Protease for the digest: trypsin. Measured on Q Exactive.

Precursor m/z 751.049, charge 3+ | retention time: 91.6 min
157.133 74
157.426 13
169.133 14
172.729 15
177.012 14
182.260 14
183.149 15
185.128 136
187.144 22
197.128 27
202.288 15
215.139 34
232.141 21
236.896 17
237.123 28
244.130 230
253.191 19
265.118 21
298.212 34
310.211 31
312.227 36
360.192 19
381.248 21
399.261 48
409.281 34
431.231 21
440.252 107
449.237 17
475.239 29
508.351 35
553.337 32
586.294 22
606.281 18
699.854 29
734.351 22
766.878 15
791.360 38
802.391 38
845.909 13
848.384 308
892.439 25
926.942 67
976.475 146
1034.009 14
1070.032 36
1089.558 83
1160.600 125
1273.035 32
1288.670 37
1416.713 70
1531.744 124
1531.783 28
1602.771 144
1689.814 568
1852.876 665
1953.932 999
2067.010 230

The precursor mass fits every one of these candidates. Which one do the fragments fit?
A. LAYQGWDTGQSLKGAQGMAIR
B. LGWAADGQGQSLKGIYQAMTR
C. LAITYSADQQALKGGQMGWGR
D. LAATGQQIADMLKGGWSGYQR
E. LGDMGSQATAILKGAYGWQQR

Choice C (LAITYSADQQALKGGQMGWGR). Series b and y, matched ions: 3 for A, 0 for B, 21 for C, 3 for D and 1 for E.

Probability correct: 0.99
Peak annotations: a2 157.13, b2 185.13, internal-IT-CO 187.14, internal-IT-H2O 197.13, internal-IT 215.14, y2 232.14, internal-TY-CO 237.12, internal-TY 265.12, b3 298.21, b4-H2O 381.25, b4 399.26, internal-AITY 449.24, y4 475.24, y5 606.28, y7 791.36, y8 848.38, y17++ 926.94, y9 976.48, y19++ 1034.01, y10 1089.56, y11 1160.60, y12 1288.67, y13 1416.71, y14 1531.74, y15 1602.77, y16 1689.81, y17 1852.88, y18 1953.93, y19 2067.01